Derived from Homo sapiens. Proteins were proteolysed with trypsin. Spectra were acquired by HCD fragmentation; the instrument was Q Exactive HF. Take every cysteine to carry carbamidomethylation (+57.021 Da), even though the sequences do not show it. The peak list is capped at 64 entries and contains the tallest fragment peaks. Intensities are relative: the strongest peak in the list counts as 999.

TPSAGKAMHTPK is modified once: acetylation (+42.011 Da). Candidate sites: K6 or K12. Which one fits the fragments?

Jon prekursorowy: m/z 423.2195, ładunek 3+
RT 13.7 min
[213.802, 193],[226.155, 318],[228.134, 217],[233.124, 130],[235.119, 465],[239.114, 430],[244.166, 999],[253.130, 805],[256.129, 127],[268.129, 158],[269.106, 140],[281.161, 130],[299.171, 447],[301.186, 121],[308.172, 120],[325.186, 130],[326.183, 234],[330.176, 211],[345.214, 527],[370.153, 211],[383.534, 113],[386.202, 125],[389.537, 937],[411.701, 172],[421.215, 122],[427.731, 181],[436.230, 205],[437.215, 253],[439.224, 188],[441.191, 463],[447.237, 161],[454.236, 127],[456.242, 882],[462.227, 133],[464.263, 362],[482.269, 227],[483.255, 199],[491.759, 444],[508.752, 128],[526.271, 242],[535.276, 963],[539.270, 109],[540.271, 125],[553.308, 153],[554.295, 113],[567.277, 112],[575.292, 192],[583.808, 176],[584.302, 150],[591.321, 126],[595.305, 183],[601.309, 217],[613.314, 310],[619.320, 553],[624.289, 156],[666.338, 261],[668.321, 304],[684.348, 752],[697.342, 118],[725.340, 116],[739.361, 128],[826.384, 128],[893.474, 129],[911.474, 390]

The fragment evidence, y2 at 244.166, y3 at 345.214 and y6 at 684.348, agrees with K6 but not with K12. The site is K6, that is, TPSAGK[+42.0106]AMHTPK.

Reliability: 0.99
Peaks accounted for:
m/z 244.166: y2 +PK
m/z 345.214: y3 +T
m/z 482.269: y4 +H
m/z 613.314: y5 +M
m/z 684.348: y6 +A
m/z 427.731: y7 2+ +K[+42.0106]
m/z 911.474: y8 +G
m/z 456.242: y8 2+
m/z 491.759: y9 2+ +A
m/z 535.276: y10 2+ +S
m/z 583.808: y11 2+ +P
m/z 389.537: y11 3+
m/z 584.302: b6
m/z 462.227: b9 2+ +AMH
m/z 226.155: y2-H2O
m/z 464.263: y4-H2O
m/z 233.124: y4-NH3 2+
m/z 595.305: y5-H2O
m/z 666.338: y6-H2O
m/z 893.474: y8-H2O
m/z 447.237: y8-H2O 2+
m/z 483.255: y9-NH3 2+
m/z 526.271: y10-H2O 2+
m/z 575.292: y11-NH3 2+
m/z 268.129: b3-H2O
m/z 567.277: b6-NH3
m/z 228.134: GK[+42.0106] internal
m/z 239.114: HT internal
m/z 256.129: PSA internal
m/z 269.106: MH internal
m/z 299.171: AGK[+42.0106] internal
m/z 370.153: MHT internal
m/z 386.202: SAGK[+42.0106] internal
m/z 441.191: AMHT internal
m/z 554.295: PSAGK[+42.0106]A internal